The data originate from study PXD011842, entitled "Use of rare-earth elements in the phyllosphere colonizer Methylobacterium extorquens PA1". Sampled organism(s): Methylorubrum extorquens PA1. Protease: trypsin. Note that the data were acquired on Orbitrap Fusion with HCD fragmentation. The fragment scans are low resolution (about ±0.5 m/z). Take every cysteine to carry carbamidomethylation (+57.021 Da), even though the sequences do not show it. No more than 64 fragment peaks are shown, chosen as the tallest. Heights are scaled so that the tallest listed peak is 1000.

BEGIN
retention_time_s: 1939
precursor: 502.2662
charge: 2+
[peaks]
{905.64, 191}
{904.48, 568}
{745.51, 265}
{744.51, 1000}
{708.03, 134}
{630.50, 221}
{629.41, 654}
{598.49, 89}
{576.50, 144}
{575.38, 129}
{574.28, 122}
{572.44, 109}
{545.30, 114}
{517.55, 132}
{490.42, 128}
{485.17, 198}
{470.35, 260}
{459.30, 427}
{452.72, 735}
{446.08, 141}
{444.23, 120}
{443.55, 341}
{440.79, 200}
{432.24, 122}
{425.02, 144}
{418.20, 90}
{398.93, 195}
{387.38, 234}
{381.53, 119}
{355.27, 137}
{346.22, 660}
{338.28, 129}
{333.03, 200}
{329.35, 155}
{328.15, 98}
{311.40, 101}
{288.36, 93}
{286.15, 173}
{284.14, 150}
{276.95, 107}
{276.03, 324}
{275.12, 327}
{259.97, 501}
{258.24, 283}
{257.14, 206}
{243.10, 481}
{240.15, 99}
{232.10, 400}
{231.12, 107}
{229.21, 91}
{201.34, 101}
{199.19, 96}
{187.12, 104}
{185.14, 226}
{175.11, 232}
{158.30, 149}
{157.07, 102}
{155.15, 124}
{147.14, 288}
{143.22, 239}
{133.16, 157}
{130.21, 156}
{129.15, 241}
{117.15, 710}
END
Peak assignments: 147.14 is y1 +K | 275.12 is y2 +Q | 346.22 is y3 +A | 459.30 is y4 +L | 572.44 is y5 +L | 629.41 is y6 +G | 744.51 is y7 +D | 904.48 is y8 +C | 452.72 is y8^2+ | 432.24 is b4 | 545.30 is b5 +L | 129.15 is y1-H2O | 257.14 is y2-H2O | 232.10 is a2 | 630.50 is y6 13C | 745.51 is y7 13C | 905.64 is y8 13C
Hits:
- VCDGLLAQK, 99%
Modified residues: only the fixed ones
Molecular formula: C42H74N12O14S
Mass error: +1.0 ppm
Explained intensity: 43%
Cleavages seen: 8 of 8
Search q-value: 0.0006
Residues whose order the peaks leave open: none